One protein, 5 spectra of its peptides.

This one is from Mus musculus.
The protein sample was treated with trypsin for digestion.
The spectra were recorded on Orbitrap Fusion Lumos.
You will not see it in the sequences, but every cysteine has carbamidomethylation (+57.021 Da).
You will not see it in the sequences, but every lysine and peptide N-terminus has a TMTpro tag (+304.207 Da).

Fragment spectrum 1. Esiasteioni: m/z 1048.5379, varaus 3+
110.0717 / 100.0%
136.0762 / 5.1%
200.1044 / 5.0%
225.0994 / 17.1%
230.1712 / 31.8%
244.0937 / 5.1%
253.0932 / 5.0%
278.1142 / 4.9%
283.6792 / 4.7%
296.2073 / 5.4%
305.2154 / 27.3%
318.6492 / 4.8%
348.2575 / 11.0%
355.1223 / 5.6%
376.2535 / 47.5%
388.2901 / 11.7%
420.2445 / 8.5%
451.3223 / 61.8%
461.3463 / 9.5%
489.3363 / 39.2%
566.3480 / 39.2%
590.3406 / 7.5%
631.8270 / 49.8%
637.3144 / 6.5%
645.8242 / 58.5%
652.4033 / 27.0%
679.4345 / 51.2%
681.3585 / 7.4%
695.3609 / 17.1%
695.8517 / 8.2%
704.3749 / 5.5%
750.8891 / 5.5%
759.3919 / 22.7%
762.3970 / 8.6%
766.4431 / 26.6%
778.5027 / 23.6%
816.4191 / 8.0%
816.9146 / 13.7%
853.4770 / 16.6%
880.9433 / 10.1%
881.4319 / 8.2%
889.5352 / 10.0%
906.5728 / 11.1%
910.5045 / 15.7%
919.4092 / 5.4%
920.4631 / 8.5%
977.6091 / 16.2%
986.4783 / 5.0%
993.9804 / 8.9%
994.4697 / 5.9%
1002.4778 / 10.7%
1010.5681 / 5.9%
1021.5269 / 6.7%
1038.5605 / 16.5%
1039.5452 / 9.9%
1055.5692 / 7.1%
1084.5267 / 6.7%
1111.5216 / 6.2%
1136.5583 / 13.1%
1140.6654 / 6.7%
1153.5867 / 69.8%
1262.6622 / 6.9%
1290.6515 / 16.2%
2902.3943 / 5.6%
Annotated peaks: 451.3223 [y1 +K], 566.3480 [y2 +D], 283.6792 [y2^2+], 679.4345 [y3 +L], 778.5027 [y4 +V], 906.5728 [y5 +Q], 977.6091 [y6 +A], 1140.6654 [y7 +Y], 376.2535 [b1 +A], 489.3363 [b2 +I], 652.4033 [b3 +Y], 766.4431 [b4 +N], 853.4770 [b5 +S], 910.5045 [b6 +G], 1038.5605 [b7 +Q], 1153.5867 [b8 +D], 1290.6515 [b9 +H], 645.8242 [b9^2+], 695.3609 [b10^2+ +V], 759.3919 [b11^2+ +Q], 816.4191 [b12^2+ +N], 880.9433 [b13^2+ +E], 1002.4778 [b15^2+ +EN], 889.5352 [y5-NH3], 1021.5269 [b7-NH3], 1136.5583 [b8-NH3], 637.3144 [b9-NH3^2+], 348.2575 [a1], 461.3463 [a2], 1010.5681 [a7], 200.1044 [AQ internal], 225.0994 [DH-CO internal], 244.0937 [QD internal], 253.0932 [DH internal], 278.1142 [YN internal], 110.0717 [immonium H], 136.0762 [immonium Y], 305.2154 [intact tag], 816.9146 [b12^2+ M+1]
Suggested sequence: AIYNSGQDHVQNEENYAQVLDK 99%

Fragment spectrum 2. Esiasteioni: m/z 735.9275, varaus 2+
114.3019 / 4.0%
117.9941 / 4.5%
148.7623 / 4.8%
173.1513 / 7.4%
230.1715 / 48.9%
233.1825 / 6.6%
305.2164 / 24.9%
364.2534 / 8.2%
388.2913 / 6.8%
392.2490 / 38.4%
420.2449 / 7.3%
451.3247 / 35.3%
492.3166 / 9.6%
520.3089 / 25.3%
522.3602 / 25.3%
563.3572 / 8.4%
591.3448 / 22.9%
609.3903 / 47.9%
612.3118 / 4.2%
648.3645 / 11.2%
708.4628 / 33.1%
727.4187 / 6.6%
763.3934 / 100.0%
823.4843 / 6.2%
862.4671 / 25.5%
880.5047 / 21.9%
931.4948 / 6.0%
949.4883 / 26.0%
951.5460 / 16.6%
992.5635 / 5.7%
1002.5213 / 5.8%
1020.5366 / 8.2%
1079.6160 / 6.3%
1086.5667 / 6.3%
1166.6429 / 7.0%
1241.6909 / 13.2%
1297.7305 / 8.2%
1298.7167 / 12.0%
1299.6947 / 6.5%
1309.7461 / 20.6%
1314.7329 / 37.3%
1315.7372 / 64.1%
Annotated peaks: 451.3247 [y1 +K], 522.3602 [y2 +A], 609.3903 [y3 +S], 708.4628 [y4 +V], 823.4843 [y5 +D], 880.5047 [y6 +G], 951.5460 [y7 +A], 1079.6160 [y8 +Q], 392.2490 [b1 +S], 520.3089 [b2 +Q], 591.3448 [b3 +A], 648.3645 [b4 +G], 763.3934 [b5 +D], 862.4671 [b6 +V], 949.4883 [b7 +S], 1020.5366 [b8 +A], 931.4948 [b7-H2O], 1002.5213 [b8-H2O], 364.2534 [a1], 492.3166 [a2], 563.3572 [a3], 727.4187 [precursor-NH3^2+], 305.2164 [intact tag]
Suggested sequence: SQAGDVSAK 99%

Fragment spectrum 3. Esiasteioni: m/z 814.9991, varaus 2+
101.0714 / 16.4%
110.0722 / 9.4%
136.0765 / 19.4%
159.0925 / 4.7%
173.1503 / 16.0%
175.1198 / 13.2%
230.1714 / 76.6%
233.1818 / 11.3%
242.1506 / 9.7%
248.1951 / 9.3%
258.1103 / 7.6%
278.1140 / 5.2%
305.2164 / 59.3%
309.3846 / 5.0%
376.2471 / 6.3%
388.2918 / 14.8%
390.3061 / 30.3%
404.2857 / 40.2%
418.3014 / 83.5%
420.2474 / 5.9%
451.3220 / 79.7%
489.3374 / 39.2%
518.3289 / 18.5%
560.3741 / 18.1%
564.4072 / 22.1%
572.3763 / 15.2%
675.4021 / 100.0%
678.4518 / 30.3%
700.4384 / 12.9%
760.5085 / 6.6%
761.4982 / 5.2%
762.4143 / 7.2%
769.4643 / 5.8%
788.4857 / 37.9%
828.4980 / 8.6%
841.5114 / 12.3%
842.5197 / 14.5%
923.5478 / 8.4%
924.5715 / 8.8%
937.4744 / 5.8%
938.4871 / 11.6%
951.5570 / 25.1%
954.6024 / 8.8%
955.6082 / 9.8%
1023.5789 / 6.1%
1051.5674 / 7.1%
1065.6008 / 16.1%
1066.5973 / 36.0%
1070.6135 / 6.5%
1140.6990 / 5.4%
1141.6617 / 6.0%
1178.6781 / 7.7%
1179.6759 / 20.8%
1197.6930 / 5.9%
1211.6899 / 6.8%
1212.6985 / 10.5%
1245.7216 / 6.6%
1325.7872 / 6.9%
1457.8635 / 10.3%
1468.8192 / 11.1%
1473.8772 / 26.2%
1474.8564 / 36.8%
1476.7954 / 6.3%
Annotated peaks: 451.3220 [y1 +K], 564.4072 [y2 +I], 678.4518 [y3 +N], 841.5114 [y4 +Y], 954.6024 [y5 +L], 1211.6899 [y8 +AAD], 418.3014 [b1 +L], 489.3374 [b2 +A], 560.3741 [b3 +A], 675.4021 [b4 +D], 788.4857 [b5 +L], 951.5570 [b6 +Y], 1065.6008 [b7 +N], 1178.6781 [b8 +I], 390.3061 [a1], 258.1103 [AAD internal], 278.1140 [YN internal], 136.0765 [immonium Y], 305.2164 [intact tag], 955.6082 [y5 M+1]
Suggested sequence: LAADLYNIK 99%

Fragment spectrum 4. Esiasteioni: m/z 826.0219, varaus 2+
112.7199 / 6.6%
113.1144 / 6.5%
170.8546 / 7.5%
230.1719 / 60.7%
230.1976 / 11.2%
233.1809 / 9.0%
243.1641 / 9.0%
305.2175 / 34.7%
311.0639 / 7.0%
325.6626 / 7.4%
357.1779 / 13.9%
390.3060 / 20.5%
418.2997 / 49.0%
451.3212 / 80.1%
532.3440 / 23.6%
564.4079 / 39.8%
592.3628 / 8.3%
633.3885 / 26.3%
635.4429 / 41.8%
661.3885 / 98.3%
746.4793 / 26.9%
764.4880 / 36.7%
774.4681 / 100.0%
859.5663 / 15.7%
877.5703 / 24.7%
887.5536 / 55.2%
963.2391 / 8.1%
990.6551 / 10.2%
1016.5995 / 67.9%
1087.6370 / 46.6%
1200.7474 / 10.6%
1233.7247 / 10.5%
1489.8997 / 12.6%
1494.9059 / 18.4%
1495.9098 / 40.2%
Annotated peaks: 451.3212 [y1 +K], 564.4079 [y2 +I], 635.4429 [y3 +A], 764.4880 [y4 +E], 877.5703 [y5 +L], 990.6551 [y6 +L], 418.2997 [b1 +L], 532.3440 [b2 +N], 661.3885 [b3 +E], 774.4681 [b4 +L], 887.5536 [b5 +L], 1016.5995 [b6 +E], 1087.6370 [b7 +A], 746.4793 [y4-H2O], 859.5663 [y5-H2O], 390.3060 [a1], 633.3885 [a3], 357.1779 [NEL internal], 305.2175 [intact tag]
Suggested sequence: LNELLEAIK 99%

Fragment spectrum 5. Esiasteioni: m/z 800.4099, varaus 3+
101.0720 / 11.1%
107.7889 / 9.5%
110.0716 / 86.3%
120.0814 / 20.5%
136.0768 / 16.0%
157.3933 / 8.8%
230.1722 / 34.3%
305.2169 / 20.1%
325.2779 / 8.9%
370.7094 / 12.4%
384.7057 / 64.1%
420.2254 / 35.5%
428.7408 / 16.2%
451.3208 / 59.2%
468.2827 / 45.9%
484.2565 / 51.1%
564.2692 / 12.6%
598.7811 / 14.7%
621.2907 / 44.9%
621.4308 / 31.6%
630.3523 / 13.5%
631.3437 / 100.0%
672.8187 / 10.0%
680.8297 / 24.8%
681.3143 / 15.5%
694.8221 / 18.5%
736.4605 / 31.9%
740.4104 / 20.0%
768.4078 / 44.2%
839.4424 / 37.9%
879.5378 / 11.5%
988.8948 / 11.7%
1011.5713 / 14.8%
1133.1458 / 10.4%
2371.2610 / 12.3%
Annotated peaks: 451.3208 [y1 +K], 621.4308 [y3 +GL], 736.4605 [y4 +D], 1011.5713 [y6 +FQ], 468.2827 [b1 +Y], 631.3437 [b2 +Y], 768.4078 [b3 +H], 384.7057 [b3^2+], 839.4424 [b4 +A], 420.2254 [b4^2+], 484.2565 [b5^2+ +Q], 564.2692 [b6^2+ +C], 621.2907 [b7^2+ +N], 694.8221 [b8^2+ +F], 740.4104 [a3], 101.0720 [immonium Q], 110.0716 [immonium H], 120.0814 [immonium F], 136.0768 [immonium Y], 305.2169 [intact tag]
Suggested sequence: YYHAQCNFFQDGLK 99%

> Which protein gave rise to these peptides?
Arf-GAP with SH3 domain, ANK repeat and PH domain-containing protein 1 (Asap1, Q9QWY8).

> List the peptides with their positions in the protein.
AIYNSGQDHVQNEENYAQVLDK (80-101), YYHAQCNFFQDGLK (243-256), LAADLYNIK (268-276), LNELLEAIK (579-587), SQAGDVSAK (1020-1028).

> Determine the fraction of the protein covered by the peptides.
Sequence coverage is 5% (63 of 1147 residues).